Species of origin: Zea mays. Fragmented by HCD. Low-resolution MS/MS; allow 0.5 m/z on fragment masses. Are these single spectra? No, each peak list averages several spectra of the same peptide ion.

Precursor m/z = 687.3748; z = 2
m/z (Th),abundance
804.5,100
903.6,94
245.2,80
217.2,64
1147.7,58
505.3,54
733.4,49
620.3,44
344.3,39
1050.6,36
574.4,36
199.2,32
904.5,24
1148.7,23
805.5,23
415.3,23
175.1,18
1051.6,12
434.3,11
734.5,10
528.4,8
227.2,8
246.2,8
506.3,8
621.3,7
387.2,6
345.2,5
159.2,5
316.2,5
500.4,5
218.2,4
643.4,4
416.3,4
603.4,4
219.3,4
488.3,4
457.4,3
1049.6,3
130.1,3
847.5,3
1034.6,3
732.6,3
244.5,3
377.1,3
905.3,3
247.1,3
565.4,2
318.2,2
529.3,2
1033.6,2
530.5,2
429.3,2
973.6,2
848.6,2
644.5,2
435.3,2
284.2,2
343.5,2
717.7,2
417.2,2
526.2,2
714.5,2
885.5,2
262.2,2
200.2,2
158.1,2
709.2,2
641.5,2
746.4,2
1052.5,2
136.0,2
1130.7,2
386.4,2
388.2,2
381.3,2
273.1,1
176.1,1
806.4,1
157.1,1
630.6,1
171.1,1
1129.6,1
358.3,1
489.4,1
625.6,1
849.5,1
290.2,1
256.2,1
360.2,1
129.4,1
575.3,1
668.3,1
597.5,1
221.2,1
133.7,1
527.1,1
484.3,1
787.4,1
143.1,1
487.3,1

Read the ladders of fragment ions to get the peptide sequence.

From precursor m/z 687.3748 and charge 2+, the neutral mass comes to 1372.735 Da.

y ions in order from the C-terminus, measured from water plus a proton (19.018):
y1 175.1: +156.1 = R
y? 434.3: +259.2 = a mass that would fit C + R, or K/Q + M
y? 505.3: +71.0 = A
y? 620.3: +115.0 = D
y? 733.4: +113.1 = L/I
y? 804.5: +71.1 = A
y? 903.6: +99.1 = V
y? 1050.6: +147.0 = F
y? 1147.7: +97.1 = P
From the last y ion to the whole peptide (MH+): 226.0 = a mass that would fit E + P, or L/I + L/I

So far the sequence reads <226.0>PFVALDA<259.2>R, with masses in place of the unread parts. L = Leu or Ile.

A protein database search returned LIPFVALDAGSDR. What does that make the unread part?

226.0 Da is LI, whose residues add up to 226.168.
259.2 Da is GSD, whose residues add up to 259.080.
Whole peptide: calculated 1372.735 Da, measured 1372.735.

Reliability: 0.99
What each peak is: {"175.1": "y1", "199.2": "a2", "227.2": "b2", "434.3": "y4", "435.3": "y4 isotope", "488.3": "y5-NH3", "489.4": "y5-NH3 isotope", "505.3": "y5", "506.3": "y5 isotope", "574.4": "y11++", "603.4": "y6-NH3", "620.3": "y6", "621.3": "y6 isotope", "733.4": "y7", "734.5": "y7 isotope", "804.5": "y8", "805.5": "y8 isotope", "903.6": "y9", "904.5": "y9 isotope", "1033.6": "y10-NH3", "1050.6": "y10", "1051.6": "y10 isotope", "1147.7": "y11", "1148.7": "y11 isotope"}